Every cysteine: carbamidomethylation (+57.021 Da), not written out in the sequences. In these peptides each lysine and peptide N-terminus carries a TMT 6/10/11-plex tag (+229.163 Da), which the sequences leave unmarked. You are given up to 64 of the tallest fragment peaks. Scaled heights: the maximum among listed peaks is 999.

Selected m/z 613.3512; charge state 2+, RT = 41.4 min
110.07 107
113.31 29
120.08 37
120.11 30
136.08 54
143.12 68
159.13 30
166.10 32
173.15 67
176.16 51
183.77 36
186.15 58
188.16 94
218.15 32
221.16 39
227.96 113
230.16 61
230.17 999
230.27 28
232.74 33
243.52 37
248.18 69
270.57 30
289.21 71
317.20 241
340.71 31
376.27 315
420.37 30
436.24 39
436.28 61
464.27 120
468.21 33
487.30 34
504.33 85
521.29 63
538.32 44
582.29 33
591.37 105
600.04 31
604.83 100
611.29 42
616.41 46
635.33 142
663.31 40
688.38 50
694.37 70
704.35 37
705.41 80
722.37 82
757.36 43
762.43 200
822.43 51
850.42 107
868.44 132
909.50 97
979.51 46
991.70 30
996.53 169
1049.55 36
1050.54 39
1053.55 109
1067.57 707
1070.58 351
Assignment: SFGNSQK (prob. 0.99)
Modifications: only the fixed ones; Formula: C48[13C]8H90N12[15N]2O16; Explained intensity: 50%; Bond coverage: 6 of 6; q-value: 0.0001; Observed mass: 1224.688 Da; Residues whose order the peaks leave open: none
Ions assigned:
ion	m/z
Imm-F	120.08
tag ion	230.17
a1	289.21
b1	317.20
y1	376.27
a2	436.28
b2	464.27
y2-NH3	487.30
y2	504.33
b3	521.29
y3	591.37
p-NH3^2	604.83
b4	635.33
y4-NH3	688.38
a5	694.37
b5-H2O	704.35
y4	705.41
b5	722.37
y5	762.43
a6	822.43
b6	850.42
y6	909.50

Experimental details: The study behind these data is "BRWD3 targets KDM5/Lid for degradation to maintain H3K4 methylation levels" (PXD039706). The specimen is from Drosophila melanogaster. Proteolysis: trypsin. MS/MS on Orbitrap Fusion, fragmentation by HCD.